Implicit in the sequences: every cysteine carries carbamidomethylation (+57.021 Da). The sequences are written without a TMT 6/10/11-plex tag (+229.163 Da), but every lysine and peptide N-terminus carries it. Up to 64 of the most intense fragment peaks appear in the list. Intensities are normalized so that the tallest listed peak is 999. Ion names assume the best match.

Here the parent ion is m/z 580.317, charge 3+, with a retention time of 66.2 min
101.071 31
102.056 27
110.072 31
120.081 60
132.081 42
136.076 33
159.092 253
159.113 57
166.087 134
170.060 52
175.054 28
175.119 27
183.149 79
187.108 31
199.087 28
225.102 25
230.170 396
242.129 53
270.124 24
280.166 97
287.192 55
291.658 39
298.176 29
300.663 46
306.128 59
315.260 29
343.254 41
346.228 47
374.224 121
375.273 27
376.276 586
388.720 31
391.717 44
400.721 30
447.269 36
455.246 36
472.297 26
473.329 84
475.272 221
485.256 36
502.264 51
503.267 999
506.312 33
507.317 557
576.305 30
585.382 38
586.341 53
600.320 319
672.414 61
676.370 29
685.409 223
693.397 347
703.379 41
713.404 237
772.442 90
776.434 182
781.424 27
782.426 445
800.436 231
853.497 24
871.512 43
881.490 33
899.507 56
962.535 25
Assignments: 376.276 (y1); 507.317 (y2); 693.397 (y3); 287.192 (b1); 374.224 (b2); 503.267 (b3); 600.320 (b4); 713.404 (b5); 800.436 (b6); 899.507 (b7); 676.370 (y3-NH3); 776.434 (y4-CH4SO); 962.535 (y6-CH4SO); 485.256 (b3-H2O); 782.426 (b6-H2O); 881.490 (b7-H2O); 346.228 (a2); 475.272 (a3); 685.409 (a5); 772.442 (a6); 871.512 (a7); 159.113 (internal SV-CO); 187.108 (internal SV); 280.166 (internal PIS-H2O); 298.176 (internal PIS); 102.056 (Imm-E); 159.092 (Imm-W); 230.170 (tag ion)
Possible identities: {"GSEPISVM[Oxidation]WMK": "99%"}
PTMs: oxidation on M8 | Calculated mass: 1737.9199 Da | Share of listed intensity explained: 79% | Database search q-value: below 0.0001 | From protein: Titin (Ttn, A2ASS6) | Position in protein: 4837-4847 | Neutral mass: 1737.929 Da | Order not fixed by the main ion series: none

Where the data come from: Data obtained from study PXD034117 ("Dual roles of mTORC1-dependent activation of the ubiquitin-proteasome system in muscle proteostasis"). The sample derives from Mus musculus. Recorded for this sample: material: skeletal muscle. enzyme=trypsin. Mass spectrometer used: Q Exactive HF.